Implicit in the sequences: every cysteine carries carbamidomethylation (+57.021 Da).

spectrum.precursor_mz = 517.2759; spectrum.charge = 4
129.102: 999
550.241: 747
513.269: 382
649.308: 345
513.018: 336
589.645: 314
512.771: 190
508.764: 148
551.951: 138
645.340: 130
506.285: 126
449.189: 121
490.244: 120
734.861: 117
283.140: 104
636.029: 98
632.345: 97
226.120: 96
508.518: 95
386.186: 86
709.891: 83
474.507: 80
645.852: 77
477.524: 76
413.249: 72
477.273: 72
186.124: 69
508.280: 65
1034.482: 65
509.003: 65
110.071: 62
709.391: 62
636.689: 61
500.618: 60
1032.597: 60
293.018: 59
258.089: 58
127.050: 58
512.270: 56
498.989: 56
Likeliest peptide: GNKIGKPHTVPCKVTGRCG
P(correct): 99%
Mods: only the fixed ones
Formula: C86H148N30O25S2
Monoisotopic mass: 2065.0673 Da
Mass error: +3.5 ppm
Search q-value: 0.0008
Neutral mass: 2065.074 Da
Residues whose order the peaks leave open: G1-N2, G5-K6, P7-V10, P11-C12, G16-G19
Fragment assignments:
  449.189 y4
  550.241 y5
  649.308 y6
  1034.482 y9
  734.861 y13²⁺
  490.244 y13³⁺
  551.951 y15³⁺
  589.645 y16³⁺
  632.345 y17³⁺
  474.507 y17⁴⁺
  413.249 b4
  1032.597 b10
  645.340 b12²⁺
  709.391 b13²⁺
  506.285 b14³⁺
  283.140 b3-NH3
  512.771 prec-H2O⁴⁺
  513.018 prec-NH3⁴⁺
  186.124 int. GK
  258.089 int. PC
  386.186 int. PCK
  110.071 immonium H
  513.269 prec-NH3⁴⁺ iso1
  709.891 b13²⁺ iso1

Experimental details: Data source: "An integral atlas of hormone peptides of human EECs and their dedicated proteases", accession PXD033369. The sample was prepared from Homo sapiens. The sample: genotype: CPE knockout. These peptides were analyzed without prior protease digestion. Acquisition instrument: Orbitrap Exploris 480.